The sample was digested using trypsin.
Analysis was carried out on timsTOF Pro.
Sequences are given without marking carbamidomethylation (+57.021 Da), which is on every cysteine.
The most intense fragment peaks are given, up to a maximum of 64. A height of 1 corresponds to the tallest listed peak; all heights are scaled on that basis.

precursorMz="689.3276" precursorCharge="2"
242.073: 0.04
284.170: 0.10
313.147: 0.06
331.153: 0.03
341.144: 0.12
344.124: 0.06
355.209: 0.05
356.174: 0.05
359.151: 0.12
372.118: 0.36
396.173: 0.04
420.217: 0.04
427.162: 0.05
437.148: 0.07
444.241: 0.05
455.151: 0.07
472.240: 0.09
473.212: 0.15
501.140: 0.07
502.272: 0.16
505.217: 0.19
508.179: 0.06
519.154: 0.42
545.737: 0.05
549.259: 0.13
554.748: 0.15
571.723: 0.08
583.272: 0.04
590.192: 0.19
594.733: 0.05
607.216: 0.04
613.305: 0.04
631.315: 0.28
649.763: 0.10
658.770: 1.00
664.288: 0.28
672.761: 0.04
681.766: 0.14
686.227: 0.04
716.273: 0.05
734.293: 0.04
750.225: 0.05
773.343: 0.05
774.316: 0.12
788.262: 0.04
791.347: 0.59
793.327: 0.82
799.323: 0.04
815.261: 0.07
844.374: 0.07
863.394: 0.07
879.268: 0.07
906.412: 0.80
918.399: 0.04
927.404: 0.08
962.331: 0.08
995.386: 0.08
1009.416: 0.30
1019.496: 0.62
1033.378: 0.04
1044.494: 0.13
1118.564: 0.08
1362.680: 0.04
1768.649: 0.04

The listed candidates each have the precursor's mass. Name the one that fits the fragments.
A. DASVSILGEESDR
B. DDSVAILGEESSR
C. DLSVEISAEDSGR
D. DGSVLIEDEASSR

The answer is D.

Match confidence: secure
Explained peaks: 242.073 b3-H2O | 341.144 b4-H2O | 359.151 b4 | 420.217 y4 | 444.241 a5 | 472.240 b5 | 549.259 y5 | 664.288 y6 | 793.327 y7 | 906.412 y8 | 1019.496 y9 | 1118.564 y10